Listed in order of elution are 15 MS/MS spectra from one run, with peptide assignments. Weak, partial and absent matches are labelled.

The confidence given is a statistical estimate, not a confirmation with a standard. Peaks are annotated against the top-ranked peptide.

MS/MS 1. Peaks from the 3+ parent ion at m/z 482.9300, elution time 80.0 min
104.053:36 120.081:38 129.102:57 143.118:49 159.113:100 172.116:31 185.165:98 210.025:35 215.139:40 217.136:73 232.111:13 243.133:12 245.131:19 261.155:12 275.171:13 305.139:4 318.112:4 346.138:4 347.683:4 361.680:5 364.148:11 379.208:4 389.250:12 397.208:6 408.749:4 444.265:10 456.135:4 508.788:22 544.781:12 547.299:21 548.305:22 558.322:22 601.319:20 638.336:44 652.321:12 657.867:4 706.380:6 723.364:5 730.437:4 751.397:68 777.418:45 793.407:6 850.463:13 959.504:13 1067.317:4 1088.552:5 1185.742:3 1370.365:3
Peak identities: 261.155 [y_2 +NK], 389.250 [y_3 +K], 730.437 [y_6 +DLL], 959.504 [y_8 +ND], 1088.552 [y_9 +E], 544.781 [y_9^2+], 601.319 [y_10^2+ +L], 657.867 [y_11^2+ +L], 245.131 [b_2 +ML], 129.102 [y_1-H2O], 217.136 [a_2], 104.053 [immonium M]
Suggested sequence: MLLENDDLLKNK with an M+1 precursor [95%]

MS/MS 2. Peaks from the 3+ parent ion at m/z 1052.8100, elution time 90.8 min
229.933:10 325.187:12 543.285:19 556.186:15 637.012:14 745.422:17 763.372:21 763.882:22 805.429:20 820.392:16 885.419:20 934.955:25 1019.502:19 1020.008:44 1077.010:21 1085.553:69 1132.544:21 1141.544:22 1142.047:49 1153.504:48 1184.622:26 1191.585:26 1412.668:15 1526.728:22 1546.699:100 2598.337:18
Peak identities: 745.422 [y_6], 1085.553 [y_9 +PQD], 543.285 [y_9^2+], 1184.622 [y_10 +V], 763.372 [y_13^2+ +PED], 885.419 [y_15^2+ +EN[+0.9840]], 934.955 [y_16^2+ +V], 1020.008 [y_18^2+ +GI], 1141.544 [y_20^2+ +QD], 1132.544 [y_20-H2O^2+], 325.187 [int VPQ], 1142.047 [y_20^2+ isotope]
Suggested sequence: MAEGEEEVQDGIVEN[+0.9840]PEDVPQDERAEIK [35%]; else MAEGEEEVQ[+0.9840]DGIVENPEDVPQDERAEIK [10%]; else MAEGEEEVQDGIVENPEDVPQDERAEIK with an M+1 precursor [5%]

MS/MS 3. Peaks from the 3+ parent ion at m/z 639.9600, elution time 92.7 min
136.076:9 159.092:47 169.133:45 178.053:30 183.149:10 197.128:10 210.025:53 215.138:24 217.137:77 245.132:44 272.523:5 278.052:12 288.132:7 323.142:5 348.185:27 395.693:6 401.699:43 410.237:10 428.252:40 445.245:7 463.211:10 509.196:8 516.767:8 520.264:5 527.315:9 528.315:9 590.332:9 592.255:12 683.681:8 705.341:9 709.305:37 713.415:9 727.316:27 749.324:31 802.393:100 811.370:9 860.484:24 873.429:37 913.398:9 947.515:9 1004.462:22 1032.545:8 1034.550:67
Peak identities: 348.185 [y_4], 463.211 [y_5 +D], 592.255 [y_6 +E], 705.341 [y_7 +L], 802.393 [y_8 +P], 401.699 [y_8^2+], 873.429 [y_9 +A], 1004.462 [y_10 +M], 727.316 [b_6], 913.398 [b_7 +W], 709.305 [b_6-H2O], 159.092 [immonium W]
Suggested sequence: NHC[+57.0215]TITWMAPLEDGGSK with an M+1 precursor [99%]

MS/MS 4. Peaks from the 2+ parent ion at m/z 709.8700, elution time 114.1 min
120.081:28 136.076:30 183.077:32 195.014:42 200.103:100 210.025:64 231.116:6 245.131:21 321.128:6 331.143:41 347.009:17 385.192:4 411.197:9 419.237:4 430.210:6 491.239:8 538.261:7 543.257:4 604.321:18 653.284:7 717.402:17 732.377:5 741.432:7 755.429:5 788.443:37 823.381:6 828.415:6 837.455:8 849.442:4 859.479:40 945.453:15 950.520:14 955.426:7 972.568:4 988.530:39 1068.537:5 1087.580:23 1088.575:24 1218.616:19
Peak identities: 491.239 [y_4], 604.321 [y_5 +I], 717.402 [y_6 +L], 788.443 [y_7 +A], 859.479 [y_8 +A], 988.530 [y_9 +E], 1087.580 [y_10 +V], 1218.616 [y_11 +M], 200.103 [b_2 +AQ], 331.143 [b_3 +M], 430.210 [b_4 +V], 183.077 [b_2-NH3], 231.116 [int MV], 1088.575 [y_10 isotope]
Suggested sequence: AQMVEAALINMAR with an M+1 precursor [99%]

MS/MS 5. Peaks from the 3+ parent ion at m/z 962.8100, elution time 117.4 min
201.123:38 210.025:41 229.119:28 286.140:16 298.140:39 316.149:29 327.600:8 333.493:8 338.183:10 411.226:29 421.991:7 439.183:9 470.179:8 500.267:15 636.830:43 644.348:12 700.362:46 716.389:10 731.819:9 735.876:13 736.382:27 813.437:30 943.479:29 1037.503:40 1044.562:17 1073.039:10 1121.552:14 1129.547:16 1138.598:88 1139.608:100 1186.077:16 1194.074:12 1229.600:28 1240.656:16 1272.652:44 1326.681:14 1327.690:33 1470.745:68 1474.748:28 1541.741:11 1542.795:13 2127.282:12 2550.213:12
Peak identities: 338.183 [y_2 +YR], 716.389 [y_5 +HQI], 1044.562 [y_9], 1272.652 [y_11 +PM], 636.830 [y_11^2+], 1470.745 [y_13 +PT], 735.876 [y_13^2+], 943.479 [y_17^2+], 1037.503 [y_19^2+ +ST], 1073.039 [y_20^2+ +A], 1194.074 [y_22^2+ +QN], 1229.600 [y_23^2+ +A], 229.119 [b_2 +DL], 316.149 [b_3 +S], 500.267 [b_5 +LA], 1121.552 [y_21-NH3^2+], 298.140 [b_3-H2O], 411.226 [b_4-H2O], 201.123 [a_2]
Suggested sequence: DLSLAQNASTN[+0.9840]TQAPTPMGSLAHQIYR [50%]; else DLSLAQNASTNTQ[+0.9840]APTPMGSLAHQIYR [30%]

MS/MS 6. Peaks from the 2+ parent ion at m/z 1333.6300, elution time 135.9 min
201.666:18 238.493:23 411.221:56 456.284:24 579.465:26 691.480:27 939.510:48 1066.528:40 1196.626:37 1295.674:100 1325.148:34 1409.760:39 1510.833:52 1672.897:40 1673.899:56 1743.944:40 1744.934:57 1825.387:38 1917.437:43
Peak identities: 411.221 [y_3 +YTK], 939.510 [y_8], 1196.626 [y_10 +QE], 1295.674 [y_11 +V], 1672.897 [y_14 +YTI], 1743.944 [y_15 +A], 1066.528 [y_18^2+ +C[+57.0215]EV], 1673.899 [y_14 isotope], 1744.934 [y_15 isotope]
Suggested sequence: TMEGDC[+57.0215]EVAYTIVQEGEKTIYTK with an M+1 precursor [90%]

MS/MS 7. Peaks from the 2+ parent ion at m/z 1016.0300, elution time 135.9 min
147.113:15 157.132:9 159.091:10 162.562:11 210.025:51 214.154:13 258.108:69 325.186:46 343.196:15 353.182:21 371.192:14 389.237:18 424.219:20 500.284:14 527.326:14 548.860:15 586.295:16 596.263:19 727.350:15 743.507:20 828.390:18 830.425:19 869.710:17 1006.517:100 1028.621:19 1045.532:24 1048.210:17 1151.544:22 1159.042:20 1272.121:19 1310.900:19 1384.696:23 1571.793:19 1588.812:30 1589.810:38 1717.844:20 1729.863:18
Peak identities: 147.113 [y_1 +K], 389.237 [y_3 +LE], 743.507 [y_6 +KLI], 1028.621 [y_9 +LGD], 1588.812 [y_14], 830.425 [y_15^2+ +A], 258.108 [b_3 +EGA], 371.192 [b_4 +I], 727.350 [b_8], 1571.793 [y_14-NH3], 353.182 [b_4-H2O], 424.219 [b_5-H2O], 596.263 [b_7-H2O], 343.196 [a_4], 1006.517 [precursor-H2O^2+], 1589.810 [y_14 isotope]
Suggested sequence: EGAIAGDLC[+57.0215]DLGDKLILEK with an M+1 precursor [90%]

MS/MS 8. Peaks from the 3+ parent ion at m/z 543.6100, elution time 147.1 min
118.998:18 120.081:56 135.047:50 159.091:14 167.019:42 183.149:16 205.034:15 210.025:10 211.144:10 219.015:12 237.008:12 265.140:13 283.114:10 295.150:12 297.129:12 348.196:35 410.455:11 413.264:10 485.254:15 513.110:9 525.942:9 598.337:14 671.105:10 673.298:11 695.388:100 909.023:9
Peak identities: 485.254 [y_3 +FYR], 598.337 [y_4 +I], 695.388 [y_5 +P], 348.196 [y_5^2+], 673.298 [b_5], 183.149 [int LP-CO], 211.144 [int LP], 120.081 [immonium F], 159.091 [immonium W]
Suggested sequence: KDENWFLPIFYR with an M+1 precursor [65%]; else KDEN[+0.9840]WFLPIFYR [10%]

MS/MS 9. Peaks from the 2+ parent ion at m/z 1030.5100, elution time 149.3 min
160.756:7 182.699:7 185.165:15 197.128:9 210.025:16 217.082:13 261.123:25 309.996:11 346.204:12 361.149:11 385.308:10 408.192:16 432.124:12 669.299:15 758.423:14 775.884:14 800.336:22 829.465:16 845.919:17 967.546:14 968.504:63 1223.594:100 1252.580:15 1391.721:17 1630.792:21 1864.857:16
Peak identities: 346.204 [y_3 +AQK], 669.299 [y_5 +YC[+57.0215]], 800.336 [y_6 +M], 1223.594 [y_10], 1630.792 [y_13 +PYF], 185.165 [a_2], 408.192 [int PYF]
Suggested sequence: VIDTPYFPINVMYC[+57.0215]AQK with an M+1 precursor [90%]

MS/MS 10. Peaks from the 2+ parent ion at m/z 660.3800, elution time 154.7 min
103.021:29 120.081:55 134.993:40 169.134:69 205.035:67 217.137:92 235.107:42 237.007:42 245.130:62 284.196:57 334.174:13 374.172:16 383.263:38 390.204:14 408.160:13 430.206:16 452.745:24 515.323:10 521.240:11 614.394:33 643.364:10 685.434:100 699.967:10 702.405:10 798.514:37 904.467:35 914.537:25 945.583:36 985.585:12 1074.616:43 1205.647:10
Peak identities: 515.323 [y_4], 614.394 [y_5 +V], 685.434 [y_6 +A], 798.514 [y_7 +I], 945.583 [y_8 +F], 1074.616 [y_9 +E], 245.130 [b_2 +IM], 374.172 [b_3 +E], 521.240 [b_4 +F], 217.137 [a_2], 284.196 [int IAV], 408.160 [int MEF], 120.081 [immonium F]
Suggested sequence: IMEFIAVNLLR with an M+1 precursor [99%]

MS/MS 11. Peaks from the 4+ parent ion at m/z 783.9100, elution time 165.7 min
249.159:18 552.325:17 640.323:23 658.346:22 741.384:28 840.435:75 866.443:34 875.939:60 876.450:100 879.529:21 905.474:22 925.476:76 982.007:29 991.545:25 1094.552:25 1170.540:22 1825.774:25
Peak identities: 840.435 [y_16^2+], 875.939 [y_17^2+ +A], 925.476 [y_18^2+ +V], 982.007 [y_19^2+ +L], 658.346 [b_6], 640.323 [b_6-H2O]
Suggested sequence: TLDQSLPDDAILVADGGDFVGSAAYIVRPR with an M+1 precursor [60%]

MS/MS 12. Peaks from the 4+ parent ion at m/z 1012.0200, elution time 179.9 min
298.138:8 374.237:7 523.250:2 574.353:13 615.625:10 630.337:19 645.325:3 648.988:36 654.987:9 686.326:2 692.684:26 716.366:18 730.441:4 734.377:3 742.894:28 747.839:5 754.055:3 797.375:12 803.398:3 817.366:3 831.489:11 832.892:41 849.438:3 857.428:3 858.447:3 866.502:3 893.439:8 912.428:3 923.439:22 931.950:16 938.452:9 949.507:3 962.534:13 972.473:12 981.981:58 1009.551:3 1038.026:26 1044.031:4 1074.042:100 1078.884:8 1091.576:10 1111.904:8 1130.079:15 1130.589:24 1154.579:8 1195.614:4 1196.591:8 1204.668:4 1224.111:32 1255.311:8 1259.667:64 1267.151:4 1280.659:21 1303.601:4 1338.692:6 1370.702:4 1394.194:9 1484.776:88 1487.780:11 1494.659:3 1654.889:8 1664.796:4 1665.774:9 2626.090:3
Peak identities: 374.237 [y_3 +VQK], 574.353 [y_5 +SI], 730.441 [y_7 +GV], 831.489 [y_8 +T], 962.534 [y_9 +M], 1091.576 [y_10 +E], 1259.667 [y_12 +PA], 630.337 [y_12^2+], 1484.776 [y_14 +PQ], 742.894 [y_14^2+], 1654.889 [y_16 +GL], 938.452 [b_8], 1494.659 [b_13], 747.839 [b_13^2+], 797.375 [b_14^2+ +V], 1664.796 [b_15 +A], 832.892 [b_15^2+], 931.950 [b_17^2+ +PT], 1038.026 [b_19^2+ +VL], 1130.079 [b_21^2+ +AI], 1195.614 [b_22^2+ +M], 1224.111 [b_23^2+ +G], 1280.659 [b_24^2+ +L], 1370.702 [y_13-NH3], 734.377 [y_14-NH3^2+], 923.439 [b_17-NH3^2+], 972.473 [b_18-H2O^2+], 298.138 [int PAE], 523.250 [int PQPAE], 1130.589 [b_21^2+ isotope]
Suggested sequence: FVDPADRHPALC[+57.0215]DVAPTVLAIMGLPQPAEMTGVSIVQK with an M+1 precursor [90%]

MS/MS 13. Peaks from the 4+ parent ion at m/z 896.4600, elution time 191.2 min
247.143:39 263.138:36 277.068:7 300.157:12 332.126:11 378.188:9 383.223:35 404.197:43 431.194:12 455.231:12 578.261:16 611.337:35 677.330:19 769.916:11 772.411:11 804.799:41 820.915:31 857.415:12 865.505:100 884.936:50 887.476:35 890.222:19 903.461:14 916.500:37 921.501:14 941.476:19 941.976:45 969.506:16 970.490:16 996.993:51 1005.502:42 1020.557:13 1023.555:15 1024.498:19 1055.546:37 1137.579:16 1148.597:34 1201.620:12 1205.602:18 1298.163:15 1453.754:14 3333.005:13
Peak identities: 772.411 [y_6], 1024.498 [y_8 +HD], 1137.579 [y_9 +L], 884.936 [y_15^2+], 941.476 [y_16^2+ +I], 1005.502 [y_17^2+ +Q], 1205.602 [y_20^2+ +DWV], 247.143 [b_2 +VF], 378.188 [b_3 +M], 578.261 [b_5 +AE], 677.330 [b_6 +V], 996.993 [y_17-NH3^2+], 857.415 [b_8-H2O], 970.490 [b_9-H2O], 300.157 [int AEV], 332.126 [int MAE], 431.194 [int MAEV], 611.337 [int PTIAID], 941.976 [y_16^2+ isotope]
Suggested sequence: VFMAEVPTIAIDWVQIETNTSVLHDEFIAHR with an M+1 precursor [90%]

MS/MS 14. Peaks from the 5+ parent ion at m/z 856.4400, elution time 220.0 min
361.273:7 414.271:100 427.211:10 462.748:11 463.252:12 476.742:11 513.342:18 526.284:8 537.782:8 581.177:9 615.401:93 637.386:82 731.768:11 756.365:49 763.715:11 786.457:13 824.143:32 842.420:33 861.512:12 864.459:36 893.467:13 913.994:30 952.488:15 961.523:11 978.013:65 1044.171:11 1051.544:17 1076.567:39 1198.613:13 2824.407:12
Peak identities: 414.271 [y_4], 513.342 [y_5 +V], 1076.567 [y_10], 893.467 [y_17^2+], 756.365 [b_7], 427.211 [b_8^2+ +P], 952.488 [b_9 +V], 476.742 [b_9^2+], 1051.544 [b_10 +V], 526.284 [b_10^2+], 1198.613 [b_11 +F], 842.420 [b_15^2+]
Suggested sequence: AAIRDDNPVVFLENEILYGQSFPVGDEVLSDDFVVPIGK with an M+1 precursor [85%]

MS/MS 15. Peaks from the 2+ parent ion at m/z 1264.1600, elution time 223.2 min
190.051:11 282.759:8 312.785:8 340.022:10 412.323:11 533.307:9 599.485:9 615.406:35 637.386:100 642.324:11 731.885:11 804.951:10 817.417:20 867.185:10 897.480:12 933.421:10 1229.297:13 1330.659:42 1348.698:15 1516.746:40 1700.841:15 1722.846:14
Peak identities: 817.417 [y_7], 1330.659 [y_12], 1516.746 [y_13 +W], 642.324 [b_6], 897.480 [b_9 +IAA]
Suggested sequence: ELVWGGIAAIWGELVDNTNIEAR with an M+1 precursor [90%]

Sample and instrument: Source organism: Caenorhabditis elegans. About 4000 worms per sample lysed with a TissueLyser II, in-solution tryptic digestion, micro-SPE clean-up, LC-MS/MS on a Q Exactive. Recorded for this sample: material: whole worms; extract: tryptic digest of worm lysate. Proteins were digested with trypsin. Source instrument: Q Exactive.